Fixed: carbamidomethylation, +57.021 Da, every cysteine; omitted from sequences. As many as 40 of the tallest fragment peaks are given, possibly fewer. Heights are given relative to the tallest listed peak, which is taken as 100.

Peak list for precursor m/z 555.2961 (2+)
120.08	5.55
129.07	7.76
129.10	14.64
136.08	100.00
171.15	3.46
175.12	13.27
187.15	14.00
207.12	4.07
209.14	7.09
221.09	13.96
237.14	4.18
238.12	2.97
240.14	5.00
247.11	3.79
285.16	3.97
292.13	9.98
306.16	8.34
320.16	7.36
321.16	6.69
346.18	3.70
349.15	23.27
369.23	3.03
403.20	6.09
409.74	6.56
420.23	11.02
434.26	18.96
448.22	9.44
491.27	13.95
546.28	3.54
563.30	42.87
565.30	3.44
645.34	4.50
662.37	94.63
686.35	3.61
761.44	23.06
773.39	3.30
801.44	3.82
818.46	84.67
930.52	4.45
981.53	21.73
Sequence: GAYGVVEKMR
Estimated probability: 99%
Other contenders: n/a
Precursor mass error: +7.0 ppm
Matched intensity: 84%
Bonds covered: 8 of 9
Protein: Dual specificity mitogen-activated protein kinase kinase 6 (MAP2K6, P52564)
Location: 62-71
Labelled peaks:
  129.07 b2+
  136.08 immonium Y
  175.12 y1+
  221.09 internal YG
  292.13 b3+
  306.16 y2+
  320.16 internal YGV
  349.15 b4+
  409.74 y7++
  420.23 a5+
  434.26 y3+
  448.22 b5+
  491.27 y8++
  546.28 y4-NH3+
  563.30 y4+
  645.34 y5-NH3+
  662.37 y5+
  761.44 y6+
  801.44 y7-NH3+
  818.46 y7+
  981.53 y8+

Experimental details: The biological source of the sample is Homo sapiens. The digest was prepared with trypsin. Fragmentation was done with HCD.